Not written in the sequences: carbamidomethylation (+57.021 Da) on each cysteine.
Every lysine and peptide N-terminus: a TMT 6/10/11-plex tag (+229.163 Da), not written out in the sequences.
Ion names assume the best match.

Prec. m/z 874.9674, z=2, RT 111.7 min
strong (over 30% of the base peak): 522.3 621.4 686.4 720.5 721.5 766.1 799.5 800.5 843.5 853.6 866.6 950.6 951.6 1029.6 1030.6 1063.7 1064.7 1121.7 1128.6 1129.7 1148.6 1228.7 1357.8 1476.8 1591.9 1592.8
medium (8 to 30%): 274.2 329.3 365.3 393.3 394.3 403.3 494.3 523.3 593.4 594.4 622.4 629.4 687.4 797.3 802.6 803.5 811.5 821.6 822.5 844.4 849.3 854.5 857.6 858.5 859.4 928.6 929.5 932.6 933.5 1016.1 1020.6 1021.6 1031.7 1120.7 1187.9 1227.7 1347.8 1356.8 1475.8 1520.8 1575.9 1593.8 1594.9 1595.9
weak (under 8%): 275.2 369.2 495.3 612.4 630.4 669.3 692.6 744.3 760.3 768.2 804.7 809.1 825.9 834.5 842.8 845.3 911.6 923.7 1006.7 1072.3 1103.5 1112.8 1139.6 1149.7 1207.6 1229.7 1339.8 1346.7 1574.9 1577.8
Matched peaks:
| m/z | ion |
|---|---|
| 274.2 | y2 +VR |
| 403.3 | y3 +E |
| 629.4 | y5 +PE |
| 686.4 | y6 +G |
| 799.5 | y7 +L |
| 928.6 | y8 +E |
| 1029.6 | y9 +T |
| 1128.6 | y10 +V |
| 1227.7 | y11 +V |
| 1356.8 | y12 +E |
| 393.3 | b1 +Y |
| 522.3 | b2 +E |
| 621.4 | b3 +V |
| 720.5 | b4 +V |
| 821.6 | b5 +T |
| 950.6 | b6 +E |
| 1063.7 | b7 +L |
| 1120.7 | b8 +G |
| 1346.7 | b10 +PE |
| 1475.8 | b11 +E |
| 1574.9 | b12 +V |
| 612.4 | y5-NH3 |
| 669.3 | y6-NH3 |
| 911.6 | y8-NH3 |
| 1339.8 | y12-NH3 |
| 932.6 | b6-H2O |
| 365.3 | a1 |
| 494.3 | a2 |
| 593.4 | a3 |
| 692.6 | a4 |
| 523.3 | b2 isotope |
| 622.4 | b3 isotope |
| 630.4 | y5 isotope |
| 687.4 | y6 isotope |
Peptide call: YEVVTELGPEEVR, probability 99%
Modified residues: only the fixed ones | Chemical formula: C75[13C]4H126N17[15N]O26 | Monoisotopic mass: 1747.9195 Da | Share of listed intensity explained: 36% | Backbone bonds with an ion: 11 of 12 | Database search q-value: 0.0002 | Protein match: Phospholipase DDHD1 (DDHD1, Q8NEL9) | Neutral mass: 1747.920 Da | Residues whose order the peaks leave open: P9-E10

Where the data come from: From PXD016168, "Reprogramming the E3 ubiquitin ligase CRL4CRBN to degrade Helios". Sample from Homo sapiens. Experimental condition: run type: fraction series; strain: Jurkat; material: cells; health: T-cell acute lymphoblastic leukemia cell line; time: 4 hours; tmt channels: vehicle (DMSO) x3, ALV1 1 µM, ALV2 1 µM; fraction: 22. Cleavage enzyme: trypsin. Mass spectrometer: Orbitrap Fusion Lumos. Fragmentation method: CID. MS2 resolution: low (0.5 m/z tolerance).